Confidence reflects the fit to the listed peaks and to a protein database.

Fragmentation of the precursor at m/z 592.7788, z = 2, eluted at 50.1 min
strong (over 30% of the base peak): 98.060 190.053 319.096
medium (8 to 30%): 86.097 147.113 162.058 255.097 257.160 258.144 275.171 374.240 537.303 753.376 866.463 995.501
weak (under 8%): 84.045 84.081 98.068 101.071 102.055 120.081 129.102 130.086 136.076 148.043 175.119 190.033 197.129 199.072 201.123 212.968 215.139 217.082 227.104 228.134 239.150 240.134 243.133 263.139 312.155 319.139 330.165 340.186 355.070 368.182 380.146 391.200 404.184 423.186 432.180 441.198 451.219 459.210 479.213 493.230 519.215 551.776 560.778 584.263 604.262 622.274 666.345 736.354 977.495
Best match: [Acetyl]-M[Oxidation]ELSEYVQK (0.99)
Chemical formula: C51H81N11O19S
Precursor error: -0.0 ppm
Bond coverage: 8 of 8
Source protein: COMM domain-containing protein 3 (COMMD3, Q3SZ76)
Position in protein: 1-9
Neutral mass: 1183.543 Da
Order not fixed by the main ion series: none
Peak identities: 84.045 is imm(E-H2O); 84.081 is imm(K-NH3); 86.097 is imm(L/I); 101.071 is imm(Q); 102.055 is imm(E); 129.102 is y1-H2O; 130.086 is y1-NH3; 136.076 is imm(Y); 147.113 is y1; 162.058 is a1; 190.053 is b1; 199.072 is int SE-H2O; 201.123 is int LS; 215.139 is int EL-CO; 217.082 is int SE; 228.134 is int VQ; 243.133 is int EL; 255.097 is b2-CH4SO; 257.160 is y2-H2O; 258.144 is y2-NH3; 263.139 is int YV; 275.171 is y2; 312.155 is int ELS-H2O; 319.096 is b2; 330.165 is int ELS; 368.182 is b3-CH4SO; 374.240 is y3; 380.146 is int SEY; 391.200 is int YVQ; 404.184 is a3; 432.180 is b3; 459.210 is int ELSE; 479.213 is int SEYV; 493.230 is int LSEY; 519.215 is b4; 537.303 is y4; 560.778 is prec-CH4SO^2; 584.263 is prec-NH3^2; 666.345 is y5; 736.354 is y6-NH3; 753.376 is y6; 866.463 is y7; 977.495 is y8-H2O; 995.501 is y8

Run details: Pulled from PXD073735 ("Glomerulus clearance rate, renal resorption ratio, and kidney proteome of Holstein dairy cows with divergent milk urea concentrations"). Sample organism: Bos taurus. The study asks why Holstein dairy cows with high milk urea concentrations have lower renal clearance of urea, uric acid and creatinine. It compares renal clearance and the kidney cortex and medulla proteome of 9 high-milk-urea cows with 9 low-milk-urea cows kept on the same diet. Protein cleavage by trypsin. The spectra were recorded on Q Exactive HF.